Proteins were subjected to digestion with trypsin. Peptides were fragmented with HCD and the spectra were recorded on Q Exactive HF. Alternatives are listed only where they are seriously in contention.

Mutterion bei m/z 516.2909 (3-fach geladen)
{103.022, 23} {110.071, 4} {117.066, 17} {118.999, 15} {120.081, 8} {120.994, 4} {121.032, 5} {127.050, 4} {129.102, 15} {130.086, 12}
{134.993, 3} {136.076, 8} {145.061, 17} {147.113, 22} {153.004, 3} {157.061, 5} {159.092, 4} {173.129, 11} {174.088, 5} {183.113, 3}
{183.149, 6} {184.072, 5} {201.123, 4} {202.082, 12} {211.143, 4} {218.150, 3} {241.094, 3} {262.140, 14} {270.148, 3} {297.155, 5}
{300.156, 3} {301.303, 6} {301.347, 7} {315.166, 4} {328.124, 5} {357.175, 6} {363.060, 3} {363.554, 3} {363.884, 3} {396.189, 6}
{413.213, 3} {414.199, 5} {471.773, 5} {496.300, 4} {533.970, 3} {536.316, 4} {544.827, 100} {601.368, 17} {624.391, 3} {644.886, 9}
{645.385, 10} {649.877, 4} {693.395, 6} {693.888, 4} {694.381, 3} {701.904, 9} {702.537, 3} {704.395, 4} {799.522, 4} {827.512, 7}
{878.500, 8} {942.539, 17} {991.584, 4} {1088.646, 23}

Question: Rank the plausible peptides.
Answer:
  GSNSLPLLRSFLDK | 0.99

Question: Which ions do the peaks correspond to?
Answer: y1 +K at 147.113, y2 +D at 262.140, y8 at 991.584, y8(2+) at 496.300, y9 +P at 1088.646, y9(2+) at 544.827, y10(2+) +L at 601.368, y11(2+) +S at 644.886, y12(2+) +N at 701.904, b2 +GS at 145.061, y1-H2O at 129.102, y1-NH3 at 130.086, y9-NH3(2+) at 536.316, y12-NH3(2+) at 693.395, b2-H2O at 127.050, b3-H2O at 241.094, b4-H2O at 328.124, a2 at 117.066, internal-SL-CO at 173.129, internal-SN-CO at 174.088, internal-SL-H2O at 183.113, internal-LP-CO at 183.149, internal-SN-H2O at 184.072, internal-SL at 201.123, internal-SN at 202.082, internal-LP at 211.143, internal-NSL-H2O at 297.155, internal-NSL at 315.166, imm(F) at 120.081, y11(2+)+i at 645.385

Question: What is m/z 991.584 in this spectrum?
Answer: The ion y8 gives the peak at m/z 991.584; it corresponds to the last 8 residues (LLRSFLDK), charge 1+.

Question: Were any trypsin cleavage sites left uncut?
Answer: The chain stayed uncut after R9, which makes 1.

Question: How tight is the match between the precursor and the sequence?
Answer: A theoretical m/z of 516.2911 puts the error at -0.4 ppm.

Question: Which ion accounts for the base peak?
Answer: m/z 544.827 is assigned as y9(2+), that is, the last 9 residues (PLLRSFLDK), charge 2+.